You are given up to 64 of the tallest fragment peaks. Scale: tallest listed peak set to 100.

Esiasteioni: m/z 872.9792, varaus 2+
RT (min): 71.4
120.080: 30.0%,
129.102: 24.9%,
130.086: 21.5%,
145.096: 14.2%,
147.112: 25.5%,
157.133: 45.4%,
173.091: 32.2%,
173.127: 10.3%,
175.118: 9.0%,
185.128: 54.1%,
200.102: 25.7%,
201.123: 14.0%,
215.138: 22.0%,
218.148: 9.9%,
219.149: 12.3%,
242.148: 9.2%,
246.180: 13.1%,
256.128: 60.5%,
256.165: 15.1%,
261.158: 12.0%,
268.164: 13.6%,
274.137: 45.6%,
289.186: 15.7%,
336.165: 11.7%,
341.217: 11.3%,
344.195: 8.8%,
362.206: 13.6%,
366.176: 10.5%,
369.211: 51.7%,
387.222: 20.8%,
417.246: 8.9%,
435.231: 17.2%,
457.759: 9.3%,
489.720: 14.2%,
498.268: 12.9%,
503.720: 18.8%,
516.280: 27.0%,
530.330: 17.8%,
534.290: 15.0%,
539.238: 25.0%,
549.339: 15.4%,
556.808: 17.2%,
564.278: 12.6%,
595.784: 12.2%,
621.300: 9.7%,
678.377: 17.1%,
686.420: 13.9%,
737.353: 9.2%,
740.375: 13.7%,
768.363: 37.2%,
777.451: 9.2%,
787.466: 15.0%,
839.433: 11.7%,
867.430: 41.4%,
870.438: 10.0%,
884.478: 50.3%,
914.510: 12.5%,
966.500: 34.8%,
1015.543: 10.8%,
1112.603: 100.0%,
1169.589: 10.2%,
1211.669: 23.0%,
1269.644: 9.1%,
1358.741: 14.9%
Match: TATLFVPTHVEGFVVK (prob. 0.99)
PTMs: none
Precursor mass error: -6.9 ppm
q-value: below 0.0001
Protein's organism: Nitrospira moscoviensis
Neutral mass: 1743.944 Da
Fragment assignments: 120.08 imm. F; 129.10 y1-H2O; 130.09 y1-NH3; 145.10 a2; 147.11 y1; 173.09 b2; 215.14 int TL; 246.18 y2; 256.13 b3-H2O; 261.16 int LF; 274.14 b3; 336.17 int PTH; 344.20 int FVP; 362.21 int TLF; 366.18 int HVE; 369.21 b4-H2O; 387.22 b4; 435.23 int VPTH; 457.76 y8 2+; 516.28 b5-H2O; 534.29 b5; 549.34 y5; 556.81 y10 2+; 564.28 int PTHVE; 621.30 int PTHVEG; 678.38 y6; 777.45 y7; 914.51 y8; 1015.54 y9; 1112.60 y10; 1211.67 y11; 1358.74 y12

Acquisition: Sample: Nitrospira moscoviensis. The sample: run type: fraction series; strain: M-1; genome: NZ_CP011801.1; material: cells; medium: NOB mineral salts medium with nitrite; setting: membrane bioreactor, steady state; extract: soluble protein fraction, high pH reversed-phase fractionated; fraction: high pH fraction 6. Digestion: trypsin. The mass spectrometer used for acquisition was Q Exactive.